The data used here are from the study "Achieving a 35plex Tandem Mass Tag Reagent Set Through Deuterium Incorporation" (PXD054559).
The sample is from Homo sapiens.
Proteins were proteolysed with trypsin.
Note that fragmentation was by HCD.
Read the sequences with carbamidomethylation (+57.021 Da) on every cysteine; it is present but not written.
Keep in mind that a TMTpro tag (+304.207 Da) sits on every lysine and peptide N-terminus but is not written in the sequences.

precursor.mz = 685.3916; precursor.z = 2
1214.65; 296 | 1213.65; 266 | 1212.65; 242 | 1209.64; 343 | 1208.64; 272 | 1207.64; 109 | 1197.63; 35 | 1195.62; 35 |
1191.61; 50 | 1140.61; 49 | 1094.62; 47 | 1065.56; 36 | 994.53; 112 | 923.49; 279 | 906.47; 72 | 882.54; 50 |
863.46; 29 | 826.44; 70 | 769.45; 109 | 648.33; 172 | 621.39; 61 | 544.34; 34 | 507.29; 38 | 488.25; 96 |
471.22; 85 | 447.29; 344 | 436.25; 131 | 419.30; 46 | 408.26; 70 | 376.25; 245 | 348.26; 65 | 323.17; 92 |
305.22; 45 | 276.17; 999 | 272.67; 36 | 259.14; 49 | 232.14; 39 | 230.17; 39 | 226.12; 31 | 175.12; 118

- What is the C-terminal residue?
  The residue is arginine (R).

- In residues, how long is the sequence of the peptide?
  10 amino acid residues.

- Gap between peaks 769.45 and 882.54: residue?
  The spacing of 113.09 matches leucine or isoleucine (L/I), whose residue mass is 113.08.

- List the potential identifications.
  AAPPQIPDTR 99%

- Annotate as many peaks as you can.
  175.12 -> y1+ | 226.12 -> int PQ | 259.14 -> y2-NH3+ | 276.17 -> y2+ | 305.22 -> intact tag | 323.17 -> int PPQ | 348.26 -> a1+ | 376.25 -> b1+ | 419.30 -> a2+ | 436.25 -> int PPQI | 447.29 -> b2+ | 471.22 -> y4-NH3+ | 488.25 -> y4+ | 544.34 -> b3+ | 648.33 -> int PPQIPD | 769.45 -> b5+ | 826.44 -> y7+ | 882.54 -> b6+ | 906.47 -> y8-NH3+ | 923.49 -> y8+ | 994.53 -> y9+ | 1094.62 -> b8+

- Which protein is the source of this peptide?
  Chromatin modification-related protein MEAF6 (MEAF6, Q9HAF1), residues 7 to 16.

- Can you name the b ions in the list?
  b1, b2, b3, b5, b6 and b8.